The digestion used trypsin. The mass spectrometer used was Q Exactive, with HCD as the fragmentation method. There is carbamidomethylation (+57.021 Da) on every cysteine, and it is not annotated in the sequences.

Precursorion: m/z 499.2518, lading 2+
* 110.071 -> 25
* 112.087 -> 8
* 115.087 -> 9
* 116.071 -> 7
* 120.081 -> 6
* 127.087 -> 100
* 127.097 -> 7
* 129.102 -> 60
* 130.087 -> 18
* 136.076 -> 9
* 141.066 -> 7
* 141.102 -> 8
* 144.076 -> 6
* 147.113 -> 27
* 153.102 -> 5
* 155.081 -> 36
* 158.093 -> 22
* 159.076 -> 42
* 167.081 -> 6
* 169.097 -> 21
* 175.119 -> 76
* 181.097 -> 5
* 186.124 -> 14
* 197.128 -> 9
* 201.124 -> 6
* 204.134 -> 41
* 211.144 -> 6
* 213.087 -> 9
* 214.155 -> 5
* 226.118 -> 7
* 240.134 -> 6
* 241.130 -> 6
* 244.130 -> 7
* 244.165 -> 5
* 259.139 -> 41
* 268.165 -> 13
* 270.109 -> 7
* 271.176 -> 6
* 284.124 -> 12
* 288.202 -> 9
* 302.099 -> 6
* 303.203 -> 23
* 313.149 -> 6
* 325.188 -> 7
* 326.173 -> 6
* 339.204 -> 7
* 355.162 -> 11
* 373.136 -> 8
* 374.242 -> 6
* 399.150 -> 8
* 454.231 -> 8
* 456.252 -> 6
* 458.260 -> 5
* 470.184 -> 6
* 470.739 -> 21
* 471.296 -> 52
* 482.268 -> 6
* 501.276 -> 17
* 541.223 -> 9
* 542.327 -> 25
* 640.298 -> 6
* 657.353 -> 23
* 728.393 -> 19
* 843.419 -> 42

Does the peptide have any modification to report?
Yes, it has deamidation on N3.

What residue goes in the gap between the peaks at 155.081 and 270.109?
The interval measures 115.028 and matches asparagine (N) with deamidation, residue mass 115.027.

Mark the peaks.
147.113: y1
204.134: y2
303.203: y3
374.242: y4
471.296: y5
542.327: y6
657.353: y7
728.393: y8
843.419: y9
470.739: y10++
155.081: b2
270.109: b3
129.102: y1-H2O
130.087: y1-NH3
186.124: y2-H2O
127.087: a2
141.102: internal AP-CO
169.097: internal AP
213.087: internal PN[Deamidated]
240.134: internal APA
268.165: internal PAV
284.124: internal PN[Deamidated]A
302.099: internal N[Deamidated]AD
325.188: internal PAVG
339.204: internal APAV
355.162: internal ADAP
373.136: internal N[Deamidated]ADA
399.150: internal PN[Deamidated]AD
470.184: internal PN[Deamidated]ADA

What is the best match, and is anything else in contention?
GPN[Deamidated]ADAPAVGK
Est. probability: 0.99

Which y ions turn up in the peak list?
y1, y2, y3, y4, y5, y6, y7, y8, y9 and y10.

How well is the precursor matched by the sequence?
A theoretical m/z of 499.2511 puts the error at +1.4 ppm.

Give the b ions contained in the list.
b2 and b3.

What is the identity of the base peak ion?
Peak at m/z 127.087, assigned a2: the first 2 residues (GP), charge 1+, minus CO.